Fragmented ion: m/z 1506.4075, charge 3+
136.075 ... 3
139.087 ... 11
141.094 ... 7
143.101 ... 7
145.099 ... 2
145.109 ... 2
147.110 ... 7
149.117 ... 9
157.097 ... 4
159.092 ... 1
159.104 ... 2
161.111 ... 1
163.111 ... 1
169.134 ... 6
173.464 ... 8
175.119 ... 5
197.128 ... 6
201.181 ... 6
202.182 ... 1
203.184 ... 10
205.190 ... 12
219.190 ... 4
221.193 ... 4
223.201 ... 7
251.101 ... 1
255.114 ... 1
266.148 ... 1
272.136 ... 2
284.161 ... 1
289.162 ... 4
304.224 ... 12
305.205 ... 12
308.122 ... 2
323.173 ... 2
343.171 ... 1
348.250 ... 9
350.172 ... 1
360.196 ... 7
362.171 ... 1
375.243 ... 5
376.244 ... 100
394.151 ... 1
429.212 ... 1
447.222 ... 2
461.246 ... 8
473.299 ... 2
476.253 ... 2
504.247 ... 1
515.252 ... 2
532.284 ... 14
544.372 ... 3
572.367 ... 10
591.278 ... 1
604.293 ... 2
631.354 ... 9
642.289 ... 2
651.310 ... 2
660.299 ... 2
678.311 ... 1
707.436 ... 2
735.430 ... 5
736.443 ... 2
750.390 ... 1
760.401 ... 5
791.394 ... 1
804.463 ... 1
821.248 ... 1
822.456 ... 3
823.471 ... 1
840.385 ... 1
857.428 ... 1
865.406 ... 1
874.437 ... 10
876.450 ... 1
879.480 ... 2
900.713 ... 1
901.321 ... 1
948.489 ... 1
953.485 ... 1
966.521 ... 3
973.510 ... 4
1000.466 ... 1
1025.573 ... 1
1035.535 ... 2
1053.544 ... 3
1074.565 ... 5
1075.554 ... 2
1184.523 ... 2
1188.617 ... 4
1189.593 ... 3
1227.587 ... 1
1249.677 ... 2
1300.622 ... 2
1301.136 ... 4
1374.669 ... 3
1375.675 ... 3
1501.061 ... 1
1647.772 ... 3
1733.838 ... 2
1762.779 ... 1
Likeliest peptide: (itraq8)-APVYSGSSPVSGYFVDFK(itraq8)EEDSGEWNTVNEVATANR
Certainty: 0.99
PTMs: an iTRAQ 8-plex tag on the N-terminus and an iTRAQ 8-plex tag on K18 | Calculated monoisotopic mass: 4516.1920 Da | Error: +1.9 ppm | Matched intensity: 60% | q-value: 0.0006 | Residues the ladder does not order: P9-V10, S11-D16, F17-E20, S22-E24
Ions assigned:
mz,ion
136.075,imm(Y)
159.092,imm(W)
169.134,int. PV-CO
175.119,y1
197.128,int. PV
251.101,int. YS
266.148,int. SPV-H2O
272.136,y2-NH3
284.161,int. SPV
289.162,y2
308.122,int. YSG
343.171,y3-NH3
348.250,a1
350.172,int. VYS
360.196,y3
362.171,int. FVD
376.244,b1
429.212,y8-NH3++
447.222,int. PVYS
461.246,y4
473.299,b2
504.247,int. PVYSG
515.252,y5-NH3
532.284,y5
544.372,a3
572.367,b3
591.278,int. PVYSGS
631.354,y6
651.310,int. PVSGYF
707.436,a4
735.430,b4
760.401,y7
804.463,b5-H2O
822.456,b5
857.428,y8-NH3
874.437,y8
879.480,b6
966.521,b7
973.510,y9
1035.535,b8-H2O
1053.544,b8
1074.565,y10
1188.617,y11
1249.677,b10
1300.622,y20++
1374.669,y12
1375.675,y12 isotope
1647.772,y15
1762.779,y16

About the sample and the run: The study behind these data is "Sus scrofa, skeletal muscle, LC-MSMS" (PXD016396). Organism(s): Sus scrofa domesticus. The sample: run type: fraction series; strain: Duroc x Landrace x Large White crossbred; material: longissimus dorsi skeletal muscle; multiplexed diets: control (1.31% lysine), lysine deficiency (0.83% lysine), lysine rescue, pooled reference; fraction: 14. Proteins were subjected to digestion with trypsin. MS instrument: Orbitrap Fusion | fragmentation: HCD.